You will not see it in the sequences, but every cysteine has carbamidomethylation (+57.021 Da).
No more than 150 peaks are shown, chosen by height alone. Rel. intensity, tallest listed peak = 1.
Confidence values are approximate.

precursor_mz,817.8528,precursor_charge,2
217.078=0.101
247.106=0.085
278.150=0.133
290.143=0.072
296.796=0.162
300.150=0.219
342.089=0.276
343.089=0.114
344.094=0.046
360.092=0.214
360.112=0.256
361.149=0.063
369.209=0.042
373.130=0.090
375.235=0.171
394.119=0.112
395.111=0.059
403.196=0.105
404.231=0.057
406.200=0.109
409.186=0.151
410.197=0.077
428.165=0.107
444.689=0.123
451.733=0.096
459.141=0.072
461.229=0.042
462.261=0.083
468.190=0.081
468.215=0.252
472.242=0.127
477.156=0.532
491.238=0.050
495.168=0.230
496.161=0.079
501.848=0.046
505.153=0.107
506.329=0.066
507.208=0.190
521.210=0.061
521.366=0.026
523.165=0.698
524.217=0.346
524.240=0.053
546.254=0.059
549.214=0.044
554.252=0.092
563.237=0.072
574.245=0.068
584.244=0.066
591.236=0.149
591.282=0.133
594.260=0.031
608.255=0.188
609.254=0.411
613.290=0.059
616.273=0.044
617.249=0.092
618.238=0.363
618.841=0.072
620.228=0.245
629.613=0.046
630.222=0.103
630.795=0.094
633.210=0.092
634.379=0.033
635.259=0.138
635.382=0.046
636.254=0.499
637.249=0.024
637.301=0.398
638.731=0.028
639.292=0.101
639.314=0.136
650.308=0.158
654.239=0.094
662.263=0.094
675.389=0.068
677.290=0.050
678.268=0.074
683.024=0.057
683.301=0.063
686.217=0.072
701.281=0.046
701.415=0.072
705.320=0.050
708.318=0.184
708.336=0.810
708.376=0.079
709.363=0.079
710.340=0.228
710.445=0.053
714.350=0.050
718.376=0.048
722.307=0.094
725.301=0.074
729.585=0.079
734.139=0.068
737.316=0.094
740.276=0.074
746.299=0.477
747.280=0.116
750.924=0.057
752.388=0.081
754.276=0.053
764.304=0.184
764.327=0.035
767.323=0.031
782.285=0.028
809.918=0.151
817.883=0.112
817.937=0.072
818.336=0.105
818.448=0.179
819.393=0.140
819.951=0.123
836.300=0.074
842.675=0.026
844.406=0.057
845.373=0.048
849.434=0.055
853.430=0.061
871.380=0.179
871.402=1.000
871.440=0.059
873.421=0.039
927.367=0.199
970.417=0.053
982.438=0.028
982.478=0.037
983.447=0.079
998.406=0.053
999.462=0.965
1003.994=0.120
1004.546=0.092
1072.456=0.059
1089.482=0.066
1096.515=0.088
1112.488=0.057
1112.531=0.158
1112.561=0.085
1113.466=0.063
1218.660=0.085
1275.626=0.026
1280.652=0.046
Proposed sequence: EDDYLQYALDMMK
Est. probability: 0.99
PTMs: none
Elemental formula: C71H107N15O25S2
Monoisotopic mass: 1633.7004 Da
Intensity explained: 42%
Bonds covered: 8 of 12
Measured neutral mass: 1633.691 Da
Specificity: one end was not made by the enzyme
Marked peaks: 217.078 (a2+) | 278.150 (y2+) | 342.089 (b3-H2O+) | 343.089 (b3-H2O+ 13C) | 344.094 (b3-H2O+ 13C2) | 394.119 (internal DDY) | 409.186 (y3+) | 495.168 (a4+) | 505.153 (b4-H2O+) | 507.208 (internal DDYL) | 523.165 (b4+) | 524.217 (y4+) | 608.255 (a5+) | 618.238 (b5-H2O+) | 636.254 (b5+) | 637.301 (y5+) | 708.336 (y6+) | 746.299 (b6-H2O+) | 747.280 (b6-NH3+) | 764.304 (b6+) | 871.402 (y7+) | 927.367 (b7+) | 982.438 (y8-NH3+) | 998.406 (b8+) | 999.462 (y8+) | 1112.531 (y9+)

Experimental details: The peptides result from digestion with trypsin.